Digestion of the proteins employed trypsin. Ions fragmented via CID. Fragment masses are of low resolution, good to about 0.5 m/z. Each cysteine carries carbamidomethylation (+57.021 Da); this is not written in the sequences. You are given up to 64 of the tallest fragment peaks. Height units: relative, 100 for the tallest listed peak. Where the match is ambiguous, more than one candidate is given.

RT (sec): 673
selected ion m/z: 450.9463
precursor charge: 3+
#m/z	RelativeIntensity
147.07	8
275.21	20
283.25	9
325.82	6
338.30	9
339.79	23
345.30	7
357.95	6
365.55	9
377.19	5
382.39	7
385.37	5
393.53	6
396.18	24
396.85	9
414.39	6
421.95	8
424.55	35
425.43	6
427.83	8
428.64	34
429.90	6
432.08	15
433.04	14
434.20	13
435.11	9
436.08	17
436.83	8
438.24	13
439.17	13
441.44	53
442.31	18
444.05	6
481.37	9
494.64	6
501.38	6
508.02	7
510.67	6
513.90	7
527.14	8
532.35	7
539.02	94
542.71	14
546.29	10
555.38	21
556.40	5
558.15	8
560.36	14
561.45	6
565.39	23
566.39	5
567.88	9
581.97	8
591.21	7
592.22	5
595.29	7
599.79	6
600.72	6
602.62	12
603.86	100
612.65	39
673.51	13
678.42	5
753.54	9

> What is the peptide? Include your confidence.
#1 IRASHILVADKK, firm

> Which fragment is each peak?
539.02: b10++; 339.79: b6++; 565.39: b5; 275.21: y2; 560.36: y5; 673.51: y6; 283.25: b5++; 481.37: b9++; 436.83: b8-H2O++; 561.45: y5 iso1; 566.39: b5 iso1; 678.42: b6

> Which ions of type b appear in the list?
b5, b6, b9 and b10.

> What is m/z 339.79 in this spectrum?
That's b6++ at m/z 339.79, in other words the first 6 residues (IRASHI), charge 2+.

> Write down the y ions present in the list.
y2, y5 and y6.

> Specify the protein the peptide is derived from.
Foldase protein PrsA (prsA, P24327), residues 137 to 148.